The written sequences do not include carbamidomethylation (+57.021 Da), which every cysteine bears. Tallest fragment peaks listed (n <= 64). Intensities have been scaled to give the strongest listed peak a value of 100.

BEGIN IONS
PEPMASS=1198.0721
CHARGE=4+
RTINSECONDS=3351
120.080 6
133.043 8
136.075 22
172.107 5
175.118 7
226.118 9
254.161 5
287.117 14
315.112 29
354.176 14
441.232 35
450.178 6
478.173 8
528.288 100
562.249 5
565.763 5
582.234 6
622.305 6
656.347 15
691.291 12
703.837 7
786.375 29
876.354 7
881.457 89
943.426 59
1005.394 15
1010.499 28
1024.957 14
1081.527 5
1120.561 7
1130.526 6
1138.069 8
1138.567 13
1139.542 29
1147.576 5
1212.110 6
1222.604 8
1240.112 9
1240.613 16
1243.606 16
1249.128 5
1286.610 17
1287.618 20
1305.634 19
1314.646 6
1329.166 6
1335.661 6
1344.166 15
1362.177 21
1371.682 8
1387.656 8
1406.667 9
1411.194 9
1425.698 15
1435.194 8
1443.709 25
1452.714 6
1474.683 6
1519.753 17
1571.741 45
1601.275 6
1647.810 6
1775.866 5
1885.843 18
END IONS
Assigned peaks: y1 +R (175.12); y4 +PQQ (528.29); y5 +Q (656.35); y7 +PQ (881.46); y7^2 (441.23); y8 +E (1010.50); y9 +E (1139.54); y10 +F (1286.61); y11 +T (1387.66); y12 +S (1474.68); y13 +P (1571.74); y13^2 (786.38); y16 +PGC (1885.84); y16^2 (943.43); y17^2 +Y (1024.96); b2 +RP (254.16); b10 (1130.53); b10^2 (565.76); b11 +I (1243.61); b11^2 (622.31); b12 +Y (1406.67); b12^2 (703.84); b13 +I (1519.75); b14 +Q (1647.81); b15 +Q (1775.87); b21^2 (1249.13); b22^2 +M (1314.65); b24^2 +IY (1452.71); b18-H2O^2 (1081.53); b19-H2O^2 (1138.07); b19-NH3^2 (1138.57); b21-H2O^2 (1240.11); b21-NH3^2 (1240.61); b23-H2O^2 (1362.18); b24-H2O^2 (1443.71); int. PQ (226.12); int. PGC (315.11); int. PQQ (354.18); int. YPGC (478.17); int. PSTFE (562.25); int. PSTFEE (691.29); immonium F (120.08); immonium C(cam) (133.04); immonium Y (136.08); y10 isotope (1287.62)
Interpretation: RPSYTNGPQEIYIQQGK(hex)GIFGMIYPGCPSTFEEPQQPQQR
Confidence: more likely than not, 80%

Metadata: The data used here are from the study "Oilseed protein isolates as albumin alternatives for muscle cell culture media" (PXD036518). Proteolytic enzyme: trypsin. The instrument in this experiment was Orbitrap Exploris 480; ions were fragmented by HCD.